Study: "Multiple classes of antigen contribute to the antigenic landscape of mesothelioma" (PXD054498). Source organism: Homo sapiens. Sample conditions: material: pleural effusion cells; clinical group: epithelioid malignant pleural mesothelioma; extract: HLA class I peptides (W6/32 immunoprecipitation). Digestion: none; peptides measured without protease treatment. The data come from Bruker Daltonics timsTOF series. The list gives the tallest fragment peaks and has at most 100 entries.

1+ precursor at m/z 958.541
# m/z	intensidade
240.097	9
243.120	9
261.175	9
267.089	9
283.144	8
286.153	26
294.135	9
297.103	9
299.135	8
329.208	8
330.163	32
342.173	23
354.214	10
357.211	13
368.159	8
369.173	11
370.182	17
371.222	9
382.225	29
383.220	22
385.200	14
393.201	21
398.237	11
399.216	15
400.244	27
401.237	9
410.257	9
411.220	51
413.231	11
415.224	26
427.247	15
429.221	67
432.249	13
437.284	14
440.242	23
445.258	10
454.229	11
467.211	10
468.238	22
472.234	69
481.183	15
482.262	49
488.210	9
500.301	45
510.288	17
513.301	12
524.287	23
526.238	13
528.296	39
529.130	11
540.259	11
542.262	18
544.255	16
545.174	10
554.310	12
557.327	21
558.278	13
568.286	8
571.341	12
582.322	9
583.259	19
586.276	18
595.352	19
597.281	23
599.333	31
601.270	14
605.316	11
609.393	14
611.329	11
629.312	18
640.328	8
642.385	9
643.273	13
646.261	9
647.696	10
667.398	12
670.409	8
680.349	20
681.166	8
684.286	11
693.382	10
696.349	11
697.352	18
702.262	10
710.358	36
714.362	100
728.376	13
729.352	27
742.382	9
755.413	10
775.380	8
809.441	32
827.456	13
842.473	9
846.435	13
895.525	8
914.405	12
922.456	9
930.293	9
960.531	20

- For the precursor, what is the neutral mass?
  Using (m/z − 1.00728) × 1, the mass is 957.534 Da.

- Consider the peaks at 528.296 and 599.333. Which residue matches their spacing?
  It works out to 71.037, which fits alanine (A) (residue mass 71.037).

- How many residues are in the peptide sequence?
  A total of 9 residues.

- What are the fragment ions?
  330.163 b3, 357.211 int(SVVA), 385.200 int(VVAD), 399.216 int(VADL), 401.237 a4, 411.220 b4-18, 413.231 y4-18, 429.221 b4, 500.301 a5, 510.288 b5-18, 528.296 b5, 571.341 a6, 599.333 b6, 696.349 b7-18, 714.362 b7, 809.441 b8-18, 827.456 b8

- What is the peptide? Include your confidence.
    LESVVADLL [99%]

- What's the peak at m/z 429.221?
  The signal at m/z 429.221 corresponds to b4, namely the first 4 residues (LESV), charge 1+.

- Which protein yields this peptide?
  Intermembrane lipid transfer protein VPS13C (VPS13C, Q709C8), residues 3 to 11.

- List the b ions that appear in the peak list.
  b3, b4, b5, b6, b7 and b8.